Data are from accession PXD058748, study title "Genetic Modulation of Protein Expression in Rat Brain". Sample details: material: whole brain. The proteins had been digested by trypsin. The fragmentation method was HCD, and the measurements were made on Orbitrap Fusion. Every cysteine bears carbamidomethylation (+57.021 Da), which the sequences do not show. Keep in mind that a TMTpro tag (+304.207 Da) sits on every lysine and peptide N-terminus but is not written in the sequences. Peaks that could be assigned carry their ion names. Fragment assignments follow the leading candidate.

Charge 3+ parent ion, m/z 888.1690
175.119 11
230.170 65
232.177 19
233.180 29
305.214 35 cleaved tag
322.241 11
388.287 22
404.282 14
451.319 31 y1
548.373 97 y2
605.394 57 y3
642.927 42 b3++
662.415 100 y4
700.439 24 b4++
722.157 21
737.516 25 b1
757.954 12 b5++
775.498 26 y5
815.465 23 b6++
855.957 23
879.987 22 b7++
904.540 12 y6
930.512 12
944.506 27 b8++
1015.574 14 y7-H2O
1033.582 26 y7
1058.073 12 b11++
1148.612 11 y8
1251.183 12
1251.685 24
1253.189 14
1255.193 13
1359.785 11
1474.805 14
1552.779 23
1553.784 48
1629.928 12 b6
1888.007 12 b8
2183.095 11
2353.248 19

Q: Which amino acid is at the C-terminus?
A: Lysine (K).

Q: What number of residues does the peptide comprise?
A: Length: 13 residues.

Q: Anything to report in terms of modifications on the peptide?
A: Negative.

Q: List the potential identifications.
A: KKDDDDEEIGGPK (99%)

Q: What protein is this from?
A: N(alpha)-acetyltransferase 15, NatA auxiliary subunit (Naa15, D3ZD89), residues 627 to 639.

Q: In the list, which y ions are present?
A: y1, y2, y3, y4, y5, y6, y7 and y8.

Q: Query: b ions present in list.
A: b1, b3, b4, b5, b6, b7, b8 and b11.